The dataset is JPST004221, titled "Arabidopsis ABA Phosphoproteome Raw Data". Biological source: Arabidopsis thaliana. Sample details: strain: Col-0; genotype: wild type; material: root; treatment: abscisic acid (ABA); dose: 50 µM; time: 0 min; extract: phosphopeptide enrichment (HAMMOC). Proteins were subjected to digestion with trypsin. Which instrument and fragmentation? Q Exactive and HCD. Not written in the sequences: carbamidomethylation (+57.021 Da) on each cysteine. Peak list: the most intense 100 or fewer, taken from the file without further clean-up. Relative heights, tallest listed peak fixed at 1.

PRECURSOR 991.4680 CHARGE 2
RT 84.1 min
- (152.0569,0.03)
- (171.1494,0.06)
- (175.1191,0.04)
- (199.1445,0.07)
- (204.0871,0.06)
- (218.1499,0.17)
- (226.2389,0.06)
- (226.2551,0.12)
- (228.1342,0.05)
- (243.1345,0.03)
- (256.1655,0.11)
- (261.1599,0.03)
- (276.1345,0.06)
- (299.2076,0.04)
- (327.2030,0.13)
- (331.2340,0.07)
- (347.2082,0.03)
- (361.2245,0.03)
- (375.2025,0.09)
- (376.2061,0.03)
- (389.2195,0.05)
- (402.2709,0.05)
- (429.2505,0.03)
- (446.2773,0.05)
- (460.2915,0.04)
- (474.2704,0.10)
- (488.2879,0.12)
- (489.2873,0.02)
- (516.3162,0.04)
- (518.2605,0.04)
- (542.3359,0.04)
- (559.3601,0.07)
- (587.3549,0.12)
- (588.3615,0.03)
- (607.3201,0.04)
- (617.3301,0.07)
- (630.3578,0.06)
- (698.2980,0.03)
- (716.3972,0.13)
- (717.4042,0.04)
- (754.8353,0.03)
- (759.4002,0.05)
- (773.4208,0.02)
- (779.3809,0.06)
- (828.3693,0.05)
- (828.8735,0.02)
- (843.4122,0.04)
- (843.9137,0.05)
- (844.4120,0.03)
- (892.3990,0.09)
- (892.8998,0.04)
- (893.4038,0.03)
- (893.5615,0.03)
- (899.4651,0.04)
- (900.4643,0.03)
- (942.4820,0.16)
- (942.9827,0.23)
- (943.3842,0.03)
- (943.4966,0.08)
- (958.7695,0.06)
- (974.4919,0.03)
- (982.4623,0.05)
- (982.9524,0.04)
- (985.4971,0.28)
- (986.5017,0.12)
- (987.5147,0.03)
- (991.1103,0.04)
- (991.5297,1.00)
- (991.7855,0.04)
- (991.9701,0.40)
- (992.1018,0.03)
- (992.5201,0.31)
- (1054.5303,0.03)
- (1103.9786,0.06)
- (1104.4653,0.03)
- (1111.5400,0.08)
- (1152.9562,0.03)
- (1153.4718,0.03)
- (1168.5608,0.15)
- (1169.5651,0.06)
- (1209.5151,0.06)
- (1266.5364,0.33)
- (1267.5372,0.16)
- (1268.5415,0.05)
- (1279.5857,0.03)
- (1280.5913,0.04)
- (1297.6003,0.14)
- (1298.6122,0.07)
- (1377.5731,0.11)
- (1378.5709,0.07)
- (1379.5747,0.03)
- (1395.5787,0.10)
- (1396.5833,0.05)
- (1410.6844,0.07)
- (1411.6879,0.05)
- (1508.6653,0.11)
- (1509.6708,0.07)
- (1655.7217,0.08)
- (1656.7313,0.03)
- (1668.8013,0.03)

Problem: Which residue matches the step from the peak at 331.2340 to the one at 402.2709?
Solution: Subtraction gives 71.0369, which matches the residue mass of alanine (A) (71.0371).

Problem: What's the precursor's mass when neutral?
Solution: Taking the proton mass 1.00728 off the m/z and then multiplying by 2 gives 1980.921 Da.

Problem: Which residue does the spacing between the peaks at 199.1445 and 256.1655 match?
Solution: Gap 57.0210: glycine (G), residue mass 57.0215.

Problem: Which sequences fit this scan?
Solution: VVGAFLEGGS(+79.97)PEENNAIAK
Confidence in the match: 99%

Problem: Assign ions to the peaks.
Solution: 171.1494 (a2+) | 199.1445 (b2+) | 218.1499 (y2+) | 228.1342 (int(VGA)) | 243.1345 (int(LE)) | 256.1655 (b3+) | 261.1599 (int(FL)) | 276.1345 (int(GAF)) | 299.2076 (a4+) | 327.2030 (b4+) | 331.2340 (y3+) | 375.2025 (int(VGAF)) | 376.2061 (int(VGAF) isotope) | 389.2195 (int(GAFL)) | 402.2709 (y4+) | 446.2773 (a5+) | 474.2704 (b5+) | 516.3162 (y5+) | 559.3601 (a6+) | 587.3549 (b6+) | 588.3615 (b6+ isotope) | 630.3578 (y6+) | 698.2980 (y13++) | 716.3972 (b7+) | 717.4042 (b7+ isotope) | 754.8353 (y14++) | 759.4002 (y7+) | 773.4208 (b8+) | 779.3809 (y15-H3PO4++) | 828.3693 (y15++) | 828.8735 (y15++ isotope) | 843.4122 (y17-H3PO4++) | 843.9137 (y17-H3PO4++ isotope) | 844.4120 (y17-H3PO4++ 2nd isotope) | 892.3990 (y17++) | 892.8998 (y17++ isotope) | 893.4038 (y17++ 2nd isotope) | 899.4651 (b10-H3PO4+) | 900.4643 (b10-H3PO4+ isotope) | 942.4820 (parent-H3PO4++) | 942.9827 (parent-H3PO4++ isotope) | 982.4623 (parent-H2O++) | 985.4971 (y9+) | 986.5017 (y9+ isotope) | 1111.5400 (y11-H3PO4+) | 1168.5608 (y12-H3PO4+) | 1169.5651 (y12-H3PO4+ isotope) | 1209.5151 (y11+) | 1266.5364 (y12+) | 1267.5372 (y12+ isotope) | 1268.5415 (y12+ 2nd isotope) | 1297.6003 (y13-H3PO4+) | 1298.6122 (y13-H3PO4+ isotope) | 1377.5731 (y13-H2O+) | 1378.5709 (y13-H2O+ isotope) | 1379.5747 (y13-H2O+ 2nd isotope) | 1395.5787 (y13+) | 1396.5833 (y13+ isotope) | 1410.6844 (y14-H3PO4+) | 1411.6879 (y14-H3PO4+ isotope) | 1508.6653 (y14+) | 1509.6708 (y14+ isotope) | 1655.7217 (y15+) | 1656.7313 (y15+ isotope)

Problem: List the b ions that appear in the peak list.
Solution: b2, b3, b4, b5, b6, b7 and b8.

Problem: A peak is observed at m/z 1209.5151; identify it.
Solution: What appears at m/z 1209.5151 is y11+, namely the last 11 residues (GSPEENNAIAK), charge 1+.